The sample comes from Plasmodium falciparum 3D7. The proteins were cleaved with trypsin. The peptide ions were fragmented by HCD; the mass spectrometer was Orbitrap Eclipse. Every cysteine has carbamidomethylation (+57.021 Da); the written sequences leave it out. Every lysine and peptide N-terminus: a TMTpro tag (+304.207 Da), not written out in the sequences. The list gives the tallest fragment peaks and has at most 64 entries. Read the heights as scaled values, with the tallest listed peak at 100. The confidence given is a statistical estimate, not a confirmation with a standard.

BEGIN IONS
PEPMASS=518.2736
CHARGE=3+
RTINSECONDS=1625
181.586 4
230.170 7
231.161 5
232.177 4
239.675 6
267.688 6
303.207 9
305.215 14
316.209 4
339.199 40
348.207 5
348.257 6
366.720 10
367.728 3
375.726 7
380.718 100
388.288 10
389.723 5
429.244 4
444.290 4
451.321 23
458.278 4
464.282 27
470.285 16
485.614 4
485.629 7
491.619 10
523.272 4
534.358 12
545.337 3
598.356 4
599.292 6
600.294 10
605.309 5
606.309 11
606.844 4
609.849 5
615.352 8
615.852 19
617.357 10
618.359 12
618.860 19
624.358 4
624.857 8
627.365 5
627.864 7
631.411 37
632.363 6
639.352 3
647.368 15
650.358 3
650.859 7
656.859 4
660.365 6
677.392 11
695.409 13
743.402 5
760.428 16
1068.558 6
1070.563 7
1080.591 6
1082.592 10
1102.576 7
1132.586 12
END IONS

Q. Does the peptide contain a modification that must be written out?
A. Yes, phosphorylation on T4 and oxidation on M6.

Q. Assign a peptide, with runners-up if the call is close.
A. RTDT(ph)PM(ox)K
Match confidence: near certain, 99%

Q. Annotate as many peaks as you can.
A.
| m/z | ion |
|---|---|
| 231.16 | b1++ |
| 305.22 | whole tag |
| 316.21 | y3-CH4SO++ |
| 339.20 | b3++ |
| 348.21 | y3++ |
| 380.72 | b4-H3PO4++ |
| 389.72 | y4-H3PO4++ |
| 429.24 | b5-H3PO4++ |
| 451.32 | y1 |
| 485.61 | prec-H3PO4+++ |
| 534.36 | y2-CH4SO |
| 545.34 | b2-NH3 |
| 598.36 | y2 |
| 631.41 | y3-CH4SO |
| 660.37 | b3-NH3 |
| 677.39 | b3 |
| 695.41 | y3 |
| 760.43 | b4-H3PO4 |

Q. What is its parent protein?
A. Serine/threonine protein kinase, putative (PF3D7_1145200, Q8IHR5), residues 1598 to 1604.

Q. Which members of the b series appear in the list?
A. b1 and b3.

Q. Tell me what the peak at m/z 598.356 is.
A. m/z 598.356, ion y2, the last 2 residues (MK), charge 1+.

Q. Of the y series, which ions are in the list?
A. y1, y2 and y3.